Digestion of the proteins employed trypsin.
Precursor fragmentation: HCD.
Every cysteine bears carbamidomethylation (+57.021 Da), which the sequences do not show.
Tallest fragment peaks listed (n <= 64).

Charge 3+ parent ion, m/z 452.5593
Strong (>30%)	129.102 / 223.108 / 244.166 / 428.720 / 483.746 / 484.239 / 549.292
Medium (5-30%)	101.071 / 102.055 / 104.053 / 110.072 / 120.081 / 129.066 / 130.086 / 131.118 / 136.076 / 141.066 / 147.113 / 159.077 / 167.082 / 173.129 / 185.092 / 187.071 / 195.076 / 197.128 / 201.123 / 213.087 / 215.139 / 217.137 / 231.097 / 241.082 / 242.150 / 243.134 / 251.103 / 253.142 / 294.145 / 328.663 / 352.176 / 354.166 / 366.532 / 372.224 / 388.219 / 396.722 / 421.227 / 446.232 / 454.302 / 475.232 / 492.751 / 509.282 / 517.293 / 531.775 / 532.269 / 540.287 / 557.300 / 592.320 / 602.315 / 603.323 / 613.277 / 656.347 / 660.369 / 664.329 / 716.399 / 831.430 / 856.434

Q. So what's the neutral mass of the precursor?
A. 1354.656 Da, from (m/z − 1.00728) × 3.

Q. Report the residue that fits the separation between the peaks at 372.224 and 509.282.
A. The step is 137.058; histidine (H) has residue mass 137.059 and matches it.

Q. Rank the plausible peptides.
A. EELQSLM(+15.99)HQPK
Confidence: 0.99

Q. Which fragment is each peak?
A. y1 = 147.113, y2 = 244.166, y3 = 372.224, y4 = 509.282, y5^2 = 328.663, y7 = 856.434, y7^2 = 428.720, y8^2 = 492.751, y9^2 = 549.292, y9^3 = 366.532, y1-18 = 129.102, y1-17 = 130.086, y5-64 = 592.320, y7-64^2 = 396.722, y8-18^2 = 483.746, y8-17^2 = 484.239, y9-64^2 = 517.293, y9-18^2 = 540.287, b2-18 = 241.082, b3-18 = 354.166, a1 = 102.055, a2 = 231.097, int(SL-28) = 173.129, int(SL) = 201.123, int(EL-28) = 215.139, int(LQ) = 242.150, int(EL) = 243.134, immonium Q = 101.071, immonium M = 104.053, immonium H = 110.072